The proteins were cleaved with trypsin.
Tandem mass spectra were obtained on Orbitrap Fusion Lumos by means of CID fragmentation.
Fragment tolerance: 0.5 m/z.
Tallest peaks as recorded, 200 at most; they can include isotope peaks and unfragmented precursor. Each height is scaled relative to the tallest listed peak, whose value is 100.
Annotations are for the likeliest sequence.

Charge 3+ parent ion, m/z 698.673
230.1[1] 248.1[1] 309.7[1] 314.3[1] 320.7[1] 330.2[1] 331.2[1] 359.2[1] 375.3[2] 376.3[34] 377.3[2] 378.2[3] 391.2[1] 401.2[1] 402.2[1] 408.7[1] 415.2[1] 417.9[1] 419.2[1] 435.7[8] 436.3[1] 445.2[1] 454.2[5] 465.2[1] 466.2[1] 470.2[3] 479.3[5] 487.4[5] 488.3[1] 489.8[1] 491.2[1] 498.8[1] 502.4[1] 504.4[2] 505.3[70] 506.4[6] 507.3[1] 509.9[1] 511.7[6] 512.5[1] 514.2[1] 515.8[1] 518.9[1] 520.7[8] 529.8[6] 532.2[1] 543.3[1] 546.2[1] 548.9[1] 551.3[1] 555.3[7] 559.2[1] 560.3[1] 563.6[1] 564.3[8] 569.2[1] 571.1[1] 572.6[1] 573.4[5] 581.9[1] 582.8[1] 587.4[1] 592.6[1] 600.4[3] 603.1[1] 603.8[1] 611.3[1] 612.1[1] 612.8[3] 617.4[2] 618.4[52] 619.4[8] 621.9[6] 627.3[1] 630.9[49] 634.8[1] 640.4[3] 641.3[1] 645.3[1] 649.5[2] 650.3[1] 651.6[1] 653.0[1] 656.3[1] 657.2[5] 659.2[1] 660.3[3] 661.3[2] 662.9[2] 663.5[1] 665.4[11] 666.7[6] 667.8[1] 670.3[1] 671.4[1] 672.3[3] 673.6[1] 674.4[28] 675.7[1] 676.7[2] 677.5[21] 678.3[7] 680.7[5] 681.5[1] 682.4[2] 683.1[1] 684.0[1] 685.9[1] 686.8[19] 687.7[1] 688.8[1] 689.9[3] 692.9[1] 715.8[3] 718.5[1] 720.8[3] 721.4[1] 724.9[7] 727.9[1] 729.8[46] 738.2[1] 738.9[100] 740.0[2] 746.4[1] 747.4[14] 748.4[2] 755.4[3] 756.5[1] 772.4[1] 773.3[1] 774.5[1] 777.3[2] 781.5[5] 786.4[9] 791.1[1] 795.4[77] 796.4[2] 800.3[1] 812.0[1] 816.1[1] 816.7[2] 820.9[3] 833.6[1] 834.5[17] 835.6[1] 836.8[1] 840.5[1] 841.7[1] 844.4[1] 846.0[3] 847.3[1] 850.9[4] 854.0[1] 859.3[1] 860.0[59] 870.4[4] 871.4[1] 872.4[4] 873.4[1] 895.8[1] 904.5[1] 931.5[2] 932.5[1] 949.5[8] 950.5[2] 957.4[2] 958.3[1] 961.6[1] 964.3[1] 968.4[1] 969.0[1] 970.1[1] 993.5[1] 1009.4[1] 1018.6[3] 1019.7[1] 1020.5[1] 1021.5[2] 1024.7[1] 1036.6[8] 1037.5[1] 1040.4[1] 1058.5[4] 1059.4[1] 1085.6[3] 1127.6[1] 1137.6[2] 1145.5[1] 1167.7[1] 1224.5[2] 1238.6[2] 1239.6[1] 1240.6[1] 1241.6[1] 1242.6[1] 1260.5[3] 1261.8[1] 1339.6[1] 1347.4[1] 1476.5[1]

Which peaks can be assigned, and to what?
376.3,y1
505.3,y2
618.4,y3
747.4,y4
834.5,y5
949.5,y6
1036.6,y7
612.8,y9++
820.9,y12++
454.2,b2
640.4,b3
755.4,b4
378.2,b4++
870.4,b5
435.7,b5++
479.3,b6++
1058.5,b7
529.8,b7++
573.4,b8++
1260.5,b9
630.9,b9++
674.4,b10++
738.9,b11++
795.4,b12++
860.0,b13++
487.4,y2-H2O
600.4,y3-H2O
931.5,y6-H2O
1018.6,y7-H2O
520.7,b7-H2O++
564.3,b8-H2O++
621.9,b9-H2O++
665.4,b10-H2O++
729.8,b11-H2O++
786.4,b12-H2O++
850.9,b13-H2O++
377.3,y1 isotope
488.3,y2-H2O isotope
506.4,y2 isotope
619.4,y3 isotope
641.3,b3 isotope
748.4,y4 isotope
756.5,b4 isotope
835.6,y5 isotope
871.4,b5 isotope
932.5,y6-H2O isotope
950.5,y6 isotope
1019.7,y7-H2O isotope
1037.5,y7 isotope
1059.4,b7 isotope

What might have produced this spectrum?
[TMT6plex]-SHWDDSTSDSELEK[TMT6plex]
Confidence: confident
Alternatives: nothing close

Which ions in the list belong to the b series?
b2, b3, b4, b5, b6, b7, b8, b9, b10, b11, b12 and b13.